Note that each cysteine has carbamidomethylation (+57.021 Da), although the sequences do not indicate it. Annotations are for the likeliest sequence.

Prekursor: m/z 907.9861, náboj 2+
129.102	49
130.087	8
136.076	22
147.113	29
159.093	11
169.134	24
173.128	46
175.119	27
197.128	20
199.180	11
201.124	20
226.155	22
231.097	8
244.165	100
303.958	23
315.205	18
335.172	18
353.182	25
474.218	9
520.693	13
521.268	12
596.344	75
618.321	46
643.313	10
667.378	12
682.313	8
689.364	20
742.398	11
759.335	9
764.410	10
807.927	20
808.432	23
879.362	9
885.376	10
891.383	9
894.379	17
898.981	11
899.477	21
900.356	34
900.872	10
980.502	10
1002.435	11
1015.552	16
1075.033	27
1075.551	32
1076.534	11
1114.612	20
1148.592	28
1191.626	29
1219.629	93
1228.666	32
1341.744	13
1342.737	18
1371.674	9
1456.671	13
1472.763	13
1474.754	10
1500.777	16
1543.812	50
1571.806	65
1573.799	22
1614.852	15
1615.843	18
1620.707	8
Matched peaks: no ion series assigned
Proposed sequence: none found

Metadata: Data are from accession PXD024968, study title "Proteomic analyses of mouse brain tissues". The specimen is from Mus musculus. The proteins were cleaved with trypsin. Fragment spectra were generated by HCD and measured on Q Exactive HF.